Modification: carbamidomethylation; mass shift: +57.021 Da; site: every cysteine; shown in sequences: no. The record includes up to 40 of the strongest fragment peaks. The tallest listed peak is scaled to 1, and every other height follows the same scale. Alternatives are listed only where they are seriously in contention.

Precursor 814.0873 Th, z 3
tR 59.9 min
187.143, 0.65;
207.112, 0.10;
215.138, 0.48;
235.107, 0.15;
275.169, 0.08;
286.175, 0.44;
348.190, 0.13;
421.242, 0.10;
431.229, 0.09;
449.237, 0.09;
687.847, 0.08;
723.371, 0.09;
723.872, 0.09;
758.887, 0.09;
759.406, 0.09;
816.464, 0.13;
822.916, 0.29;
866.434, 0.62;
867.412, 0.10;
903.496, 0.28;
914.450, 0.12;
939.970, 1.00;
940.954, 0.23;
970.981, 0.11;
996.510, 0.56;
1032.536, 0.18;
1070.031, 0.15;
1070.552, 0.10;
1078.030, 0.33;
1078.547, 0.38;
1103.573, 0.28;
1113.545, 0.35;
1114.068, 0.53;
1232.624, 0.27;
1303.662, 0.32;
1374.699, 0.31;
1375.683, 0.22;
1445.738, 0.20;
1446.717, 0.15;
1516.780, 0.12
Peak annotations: a2 (187.143), internal AY-CO (207.112), b2 (215.138), internal AY (235.107), y3 (275.169), b3 (286.175), internal LAY (348.190), a4 (421.242), b4-H2O (431.229), b4 (449.237), y16^2 (687.847), y17^2 (723.371), y17^2 M+1 (723.872), y18^2 (758.887), y10 (816.464), y20^2 (822.916), y21^2 (866.434), y11 (903.496), y22^2 (939.970), y23^2 (996.510), y12 (1032.536), y24^2 (1078.030), y13 (1103.573), y25^2 (1113.545), y14 (1232.624), y15 (1303.662), y16 (1374.699), y17 (1445.738), y18 (1516.780)
Proposed peptide: TLAYLFSGAAAAAEAESGGGGGKKGAK
Estimated confidence: 0.99
Modified residues: none
Elemental formula: C106H170N30O36
Monoisotopic mass: 2439.2394 Da
Matched intensity: 78%
Bond coverage: 16 of 26
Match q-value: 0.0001

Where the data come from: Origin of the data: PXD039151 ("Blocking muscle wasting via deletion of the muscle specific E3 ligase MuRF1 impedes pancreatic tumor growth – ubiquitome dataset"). Taxonomy: Mus musculus. Peptides were produced with trypsin as the protease. The measurements used Orbitrap Fusion Lumos as the mass spectrometer and HCD for fragmentation.